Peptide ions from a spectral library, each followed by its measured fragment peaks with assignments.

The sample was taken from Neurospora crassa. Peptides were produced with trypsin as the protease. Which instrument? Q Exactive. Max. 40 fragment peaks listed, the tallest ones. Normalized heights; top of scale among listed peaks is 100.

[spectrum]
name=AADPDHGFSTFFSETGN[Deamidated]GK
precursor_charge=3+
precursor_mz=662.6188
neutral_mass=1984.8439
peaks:
{101.0710, 7%}
{110.0720, 20%} [imm(H)]
{115.0870, 15%} [a2]
{120.0810, 100%} [imm(F)]
{129.1020, 28%} [y1-18]
{130.0860, 9%} [y1-17]
{136.0760, 54%}
{141.1020, 5%}
{143.0820, 11%} [b2]
{147.1130, 17%} [y1]
{159.0910, 13%}
{169.0970, 6%}
{173.1290, 5%}
{175.1190, 16%}
{181.0970, 14%}
{185.1650, 6%}
{186.1230, 6%} [y2-18]
{204.1340, 23%} [y2]
{218.0590, 10%}
{219.1130, 6%}
{240.1340, 8%}
{242.1130, 6%}
{292.1290, 11%} [internal GFS]
{319.1610, 11%} [y3]
{331.1430, 6%}
{341.2180, 6%}
{376.1820, 9%} [y4]
{376.2270, 6%}
{477.2300, 12%} [y5]
{507.2570, 8%}
{508.2920, 5%}
{563.2870, 5%}
{606.2720, 6%} [y6]
{693.3040, 19%} [y7]
{809.3620, 9%}
{840.3690, 9%} [y8]
{866.4150, 6%}
{880.3890, 6%}
{922.4440, 9%}
{1031.5880, 6%}
How sure: very strong

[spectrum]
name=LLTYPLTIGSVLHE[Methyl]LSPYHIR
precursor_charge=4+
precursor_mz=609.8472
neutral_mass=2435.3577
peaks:
{101.0710, 21%}
{104.0530, 22%}
{110.0720, 52%} [imm(H)]
{120.0810, 74%}
{129.1020, 45%}
{136.0760, 79%} [imm(Y)]
{143.1180, 20%}
{147.1130, 36%}
{157.1340, 21%}
{159.0910, 22%}
{175.1200, 38%} [y1]
{183.1490, 76%} [internal PL-28]
{184.0730, 68%}
{185.1290, 17%}
{187.1440, 35%} [internal LT-28]
{199.1800, 100%} [a2]
{211.1440, 46%} [internal PL]
{215.1390, 24%} [internal LT]
{227.1750, 56%} [b2]
{237.1230, 69%}
{244.1650, 20%}
{258.1450, 32%} [y6^3]
{276.1550, 35%}
{294.1820, 25%} [internal PLT-18]
{310.2120, 26%} [b3-18]
{312.1920, 23%} [internal PLT]
{316.1310, 26%}
{328.2230, 22%} [b3]
{355.0690, 23%}
{407.1960, 50%}
{504.3350, 32%}
{583.3060, 29%} [y9^2]
{685.3760, 44%} [y5]
{761.4100, 29%} [y13^2]
{772.4110, 52%} [y6]
{868.4770, 33%} [y15^2]
{885.4950, 51%} [y7]
{1028.5480, 42%} [y8]
{1165.6080, 39%} [y9]
{1278.6689, 16%}
How sure: strong